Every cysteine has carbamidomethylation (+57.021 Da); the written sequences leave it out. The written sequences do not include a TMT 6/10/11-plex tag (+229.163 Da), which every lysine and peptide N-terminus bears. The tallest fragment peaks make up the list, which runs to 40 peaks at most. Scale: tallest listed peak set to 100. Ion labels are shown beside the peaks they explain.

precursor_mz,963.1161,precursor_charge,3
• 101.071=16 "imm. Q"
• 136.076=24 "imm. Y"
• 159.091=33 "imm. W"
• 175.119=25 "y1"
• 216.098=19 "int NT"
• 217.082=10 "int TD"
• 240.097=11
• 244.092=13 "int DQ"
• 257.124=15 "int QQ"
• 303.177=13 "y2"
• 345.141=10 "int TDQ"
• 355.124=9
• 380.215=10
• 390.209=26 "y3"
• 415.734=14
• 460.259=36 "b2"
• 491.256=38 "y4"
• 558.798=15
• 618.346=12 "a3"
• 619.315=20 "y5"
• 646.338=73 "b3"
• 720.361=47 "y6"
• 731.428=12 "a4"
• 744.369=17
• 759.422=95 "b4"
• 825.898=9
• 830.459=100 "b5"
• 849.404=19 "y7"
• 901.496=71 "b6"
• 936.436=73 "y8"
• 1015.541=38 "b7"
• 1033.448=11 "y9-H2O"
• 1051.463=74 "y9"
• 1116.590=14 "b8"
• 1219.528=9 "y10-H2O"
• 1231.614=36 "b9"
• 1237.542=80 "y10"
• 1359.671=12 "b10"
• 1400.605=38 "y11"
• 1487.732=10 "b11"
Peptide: TEWIAANTDQQYWDSETQTSQR (prob. 0.99)
Mods: only the fixed ones
Formula: C121[13C]4H184N33[15N]O45
Calculated mass: 2886.3259 Da
Precursor error: +0.2 ppm
Bond coverage: 20 of 21
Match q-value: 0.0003
Neutral mass: 2886.326 Da
Order taken from the database: T1-E2

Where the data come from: Sample: Gallus gallus. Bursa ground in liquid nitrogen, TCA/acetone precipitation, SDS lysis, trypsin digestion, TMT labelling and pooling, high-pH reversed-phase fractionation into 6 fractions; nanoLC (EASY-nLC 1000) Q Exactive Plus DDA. Recorded for this sample: strain: specific-pathogen-free chicken; material: bursa of Fabricius; fraction: 5. The enzyme used for digestion was trypsin. Run on Q Exactive Plus, fragmented with HCD.